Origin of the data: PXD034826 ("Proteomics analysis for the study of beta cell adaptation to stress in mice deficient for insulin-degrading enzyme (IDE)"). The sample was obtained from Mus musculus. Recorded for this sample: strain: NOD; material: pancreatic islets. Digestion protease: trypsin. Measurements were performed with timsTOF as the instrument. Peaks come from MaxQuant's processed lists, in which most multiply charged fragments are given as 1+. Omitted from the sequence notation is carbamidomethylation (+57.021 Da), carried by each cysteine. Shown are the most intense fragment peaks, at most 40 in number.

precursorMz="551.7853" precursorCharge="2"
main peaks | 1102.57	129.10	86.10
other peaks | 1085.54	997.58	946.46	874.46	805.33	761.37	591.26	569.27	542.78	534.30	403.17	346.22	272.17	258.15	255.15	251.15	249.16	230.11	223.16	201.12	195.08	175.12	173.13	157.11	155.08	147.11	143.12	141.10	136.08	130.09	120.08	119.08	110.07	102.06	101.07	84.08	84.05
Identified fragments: parent (1102.57) | immonium Y (136.08) | immonium E-H2O (84.05) | y2-NH3 (255.15) | b5 (569.27) | y4 (534.30) | immonium E (102.06) | y1 (175.12) | y8 (946.46) | y1-H2O (157.11) | parent-H2O++ (542.78) | y2 (272.17)
Hits:
1) RPAEDYVPR (good)
Mods: none
Precursor mass error: -0.6 ppm
Observed mass: 1101.556 Da
Residues the ladder does not order: P2-D5, Y6-V7